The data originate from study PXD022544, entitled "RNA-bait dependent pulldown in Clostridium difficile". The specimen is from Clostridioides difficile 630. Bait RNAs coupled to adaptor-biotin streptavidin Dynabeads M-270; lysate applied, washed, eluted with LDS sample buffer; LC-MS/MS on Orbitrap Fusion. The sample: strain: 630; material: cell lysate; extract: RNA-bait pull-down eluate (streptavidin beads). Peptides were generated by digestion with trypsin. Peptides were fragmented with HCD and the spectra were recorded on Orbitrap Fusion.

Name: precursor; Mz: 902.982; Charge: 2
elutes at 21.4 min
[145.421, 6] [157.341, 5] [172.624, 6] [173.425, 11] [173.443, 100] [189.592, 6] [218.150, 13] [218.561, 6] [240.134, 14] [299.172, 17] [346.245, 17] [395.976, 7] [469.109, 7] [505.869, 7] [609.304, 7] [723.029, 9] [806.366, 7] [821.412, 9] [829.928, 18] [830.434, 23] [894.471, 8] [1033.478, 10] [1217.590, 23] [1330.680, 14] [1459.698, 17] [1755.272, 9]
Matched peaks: 218.150 y2, 346.245 y3, 299.172 b3, 1217.590 b10, 609.304 b10++, 1330.680 b11, 829.928 b14++, 821.412 b14-NH3++, 894.471 precursor-NH3++, 830.434 b14++ isotope
Top hit: LANLYNRENEIEKAK
Estimated confidence: 90%
Modifications: none | Chemical formula: C78H129N23O26 | Calculated monoisotopic mass: 1803.9479 Da | Explained intensity: 40% | Cleavages seen: 6 of 14 | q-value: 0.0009 | Organism: Clostridioides difficile